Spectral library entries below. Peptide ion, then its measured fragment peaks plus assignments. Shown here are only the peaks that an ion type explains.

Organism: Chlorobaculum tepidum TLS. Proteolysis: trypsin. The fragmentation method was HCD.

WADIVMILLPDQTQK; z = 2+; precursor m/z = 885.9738
373.151 <1000> b3+
942.525 <429> b8+
1186.650 <332> y10+
258.123 <314> b2+
458.239 <312> a4+
341.145 <299> internal-PDQ
376.219 <291> y3+
344.200 <224> internal-IVM
504.278 <218> y4+
486.234 <210> b4+
230.128 <199> a2+
328.187 <195> internal-DIV
300.155 <191> internal-ADI
229.118 <189> internal-DI
201.123 <176> internal-DI-CO
442.193 <164> internal-PDQT
358.215 <163> internal-MIL
399.224 <163> internal-ADIV
699.335 <156> y6-NH3+
570.250 <152> internal-PDQTQ
1285.720 <147> y11+
585.304 <143> b5+
231.116 <143> internal-VM
487.249 <137> y4-NH3+
245.131 <136> internal-MI
230.113 <125> internal-QT
Confidence: confident

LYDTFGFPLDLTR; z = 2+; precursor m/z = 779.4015
918.503 <1000> y8+
714.414 <904> y6+
1281.645 <616> y11+
1065.572 <596> y9+
249.159 <500> a2+
1166.619 <409> y10+
861.483 <377> y7+
389.251 <326> y3+
197.128 <201> internal-LT-H2O
277.155 <178> b2+
215.139 <154> internal-LT
217.082 <117> internal-DT
392.182 <107> b3+
Confidence: confident

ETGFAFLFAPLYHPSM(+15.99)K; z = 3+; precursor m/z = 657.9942
988.491 <1000> y8+
478.233 <642> y4+
261.160 <637> internal-FL
924.493 <624> y8-CH4SO+
494.749 <599> y8++
233.165 <591> internal-FL-CO
417.177 <529> b4-H2O+
488.214 <408> b5-H2O+
219.113 <404> internal-FA
1059.527 <334> y9+
191.118 <311> internal-FA-CO
414.235 <283> y4-CH4SO+
778.356 <271> y6+
332.197 <267> internal-AFL
1206.596 <264> y10+
511.266 <253> internal-PLYH
185.092 <235> internal-PS
615.291 <209> y5+
530.268 <195> y9++
462.751 <193> y8-CH4SO++
995.531 <193> y9-CH4SO+
276.134 <192> internal-GFA
1142.598 <192> y10-CH4SO+
183.149 <180> internal-PL-CO
211.144 <172> internal-PL
213.087 <171> b2-H2O+
408.228 <165> internal-FLF
203.102 <156> a2+
891.437 <133> y7+
714.357 <127> y6-CH4SO+
205.097 <123> internal-GF
270.108 <119> b3-H2O+
597.281 <117> y5-H2O+
374.208 <105> internal-PLY
231.097 <96> b2+
Confidence: confident

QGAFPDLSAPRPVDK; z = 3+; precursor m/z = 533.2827
213.087 <1000> internal-PD
869.483 <951> y8+
597.827 <920> y11++
711.415 <912> y6+
598.262 <545> b6-H2O+
527.279 <457> parent-H2O+++
782.452 <392> y7+
1097.594 <377> y10+
982.567 <359> y9+
186.087 <327> b2+
201.123 <316> internal-LS
491.788 <277> y9++
386.182 <272> b4-H2O+
185.092 <259> internal-PD-CO
257.124 <224> b3+
549.302 <202> y10++
240.097 <200> b3-NH3+
671.360 <181> y12++
435.245 <169> y8++
717.361 <162> b14-H2O++
326.171 <158> internal-PDL
726.366 <145> b14++
711.348 <132> b7-H2O+
272.159 <126> internal-LSA
239.114 <124> b3-H2O+
Confidence: confident

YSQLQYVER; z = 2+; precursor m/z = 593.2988
807.436 <1000> y6+
694.352 <943> y5+
566.294 <741> y4+
1022.526 <577> y8+
935.493 <543> y7+
459.246 <330> y7-H2O++
223.108 <306> a2+
361.152 <277> b3-H2O+
918.469 <243> y7-NH3+
403.230 <241> y3+
304.161 <235> y2+
216.098 <186> internal-SQ
677.325 <170> y5-NH3+
251.103 <158> b2+
676.342 <150> y5-H2O+
379.161 <141> b3+
233.092 <102> b2-H2O+
242.150 <102> internal-QL
1005.504 <91> y8-NH3+
287.135 <91> y2-NH3+
790.404 <90> y6-NH3+
Confidence: confident

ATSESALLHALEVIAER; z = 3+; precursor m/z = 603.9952
1037.573 <1000> y9+
900.515 <984> y8+
819.446 <657> y15++
519.291 <536> y9++
829.478 <504> y7+
711.409 <487> y13++
1150.656 <347> y10+
716.394 <317> y6+
587.351 <246> y5+
775.930 <200> y14++
488.283 <187> y4+
217.082 <180> internal-SE
189.087 <170> internal-TS
242.113 <159> b3-H2O+
375.199 <154> y3+
667.893 <131> y12++
575.833 <120> y10++
272.160 <100> internal-SAL
632.374 <97> y11++
766.922 <95> y14-H2O++
375.152 <92> internal-SESA
304.114 <88> internal-SES
1263.735 <83> y11+
809.419 <80> b16-H2O++
322.187 <73> internal-LHA
251.150 <71> internal-LH
199.072 <67> internal-SE-H2O
286.102 <65> internal-SES-H2O
869.968 <64> y16++
209.103 <63> internal-HA
810.438 <56> y15-H2O++
446.729 <50> b9-H2O++
Confidence: confident